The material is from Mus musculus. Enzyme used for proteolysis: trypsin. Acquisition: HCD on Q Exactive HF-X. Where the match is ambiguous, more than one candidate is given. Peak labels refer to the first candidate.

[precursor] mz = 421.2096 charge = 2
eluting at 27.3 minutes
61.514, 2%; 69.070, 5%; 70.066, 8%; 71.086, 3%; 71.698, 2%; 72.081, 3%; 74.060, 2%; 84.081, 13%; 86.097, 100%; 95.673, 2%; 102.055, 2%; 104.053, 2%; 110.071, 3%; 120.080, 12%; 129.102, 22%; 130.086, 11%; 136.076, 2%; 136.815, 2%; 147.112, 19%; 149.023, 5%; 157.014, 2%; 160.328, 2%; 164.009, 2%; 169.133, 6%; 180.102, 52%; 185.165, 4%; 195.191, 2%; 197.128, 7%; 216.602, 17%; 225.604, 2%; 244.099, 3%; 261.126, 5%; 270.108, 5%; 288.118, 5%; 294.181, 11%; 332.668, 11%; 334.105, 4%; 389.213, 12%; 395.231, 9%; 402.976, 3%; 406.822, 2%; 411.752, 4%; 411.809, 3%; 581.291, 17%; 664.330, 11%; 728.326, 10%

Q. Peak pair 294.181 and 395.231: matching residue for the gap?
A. The peaks are 101.050 apart, matching threonine (T) with residue mass 101.048.

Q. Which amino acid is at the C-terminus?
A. That is lysine (K).

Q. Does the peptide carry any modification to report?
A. Yes. Modification(s): oxidation on M2.

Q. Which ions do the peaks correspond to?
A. imm L/I (86.10) | y1-H2O (129.10) | y1 (147.11) | y5 (581.29) | imm K-NH3 (84.08) | parent-CH4SO(2+) (389.21) | imm F (120.08) | y2 (294.18) | y6-CH4SO (664.33) | y1-NH3 (130.09) | y6 (728.33) | y3 (395.23) | b2-CH4SO (197.13) | int(GET-H2O) (270.11) | b2 (261.13) | int(GET) (288.12) | int(M(ox)GE) (334.11) | imm E (102.06) | imm T (74.06) | imm M (104.05)

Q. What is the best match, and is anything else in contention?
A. IM(ox)GETFK 0.99

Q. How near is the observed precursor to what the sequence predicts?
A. The computed m/z is 421.2098; the error is therefore -0.6 ppm.

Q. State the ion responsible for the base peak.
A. The signal at m/z 86.097 corresponds to imm L/I, namely the immonium ion of leucine or isoleucine.